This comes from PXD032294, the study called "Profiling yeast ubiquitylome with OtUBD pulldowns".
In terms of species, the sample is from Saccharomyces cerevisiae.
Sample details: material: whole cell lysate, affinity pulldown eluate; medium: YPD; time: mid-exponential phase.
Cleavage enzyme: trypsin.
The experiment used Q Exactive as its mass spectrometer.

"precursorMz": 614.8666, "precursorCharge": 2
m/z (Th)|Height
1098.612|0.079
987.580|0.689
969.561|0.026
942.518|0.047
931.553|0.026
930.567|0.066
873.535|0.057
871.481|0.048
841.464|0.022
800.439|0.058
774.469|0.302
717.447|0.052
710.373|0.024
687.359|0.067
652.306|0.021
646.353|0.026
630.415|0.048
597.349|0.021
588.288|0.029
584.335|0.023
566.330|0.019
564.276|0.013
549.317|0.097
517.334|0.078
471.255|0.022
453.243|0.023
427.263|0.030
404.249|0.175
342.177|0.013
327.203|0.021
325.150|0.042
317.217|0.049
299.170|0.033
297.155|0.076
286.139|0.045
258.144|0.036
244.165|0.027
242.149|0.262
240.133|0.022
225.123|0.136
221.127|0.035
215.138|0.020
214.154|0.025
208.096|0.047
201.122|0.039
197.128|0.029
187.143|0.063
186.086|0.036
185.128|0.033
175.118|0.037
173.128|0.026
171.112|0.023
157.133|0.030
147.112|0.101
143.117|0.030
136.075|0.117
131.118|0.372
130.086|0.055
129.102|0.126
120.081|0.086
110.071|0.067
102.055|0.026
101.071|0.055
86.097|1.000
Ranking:
#1 LQGGVGSLISGIK	99%
Mods: none; Calculated mass: 1227.7187 Da; Intensity explained: 69%; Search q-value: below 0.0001; Taxon: Saccharomyces cerevisiae; Observed mass: 1227.719 Da; Residues whose order the peaks leave open: L1-Q2, G11-I12
Peak identities:
| m/z | ion |
|---|---|
| 86.097 | L/I immonium |
| 101.071 | Q immonium |
| 129.102 | y1-H2O |
| 130.086 | y1-NH3 |
| 143.117 | internal-GI-CO |
| 147.112 | y1 |
| 171.112 | internal-GI |
| 173.128 | internal-SL-CO |
| 186.086 | internal-QG |
| 201.122 | internal-SL |
| 214.154 | a2 |
| 225.123 | b2-NH3 |
| 240.133 | internal-GSL-H2O |
| 242.149 | b2 |
| 258.144 | internal-GSL |
| 299.170 | b3 |
| 317.217 | y3 |
| 342.177 | internal-QGGV |
| 404.249 | y4 |
| 517.334 | y5 |
| 549.317 | y12-H2O^2 |
| 630.415 | y6 |
| 717.447 | y7 |
| 774.469 | y8 |
| 873.535 | y9 |
| 930.567 | y10 |
| 969.561 | y11-H2O |
| 987.580 | y11 |
| 1098.612 | y12-NH3 |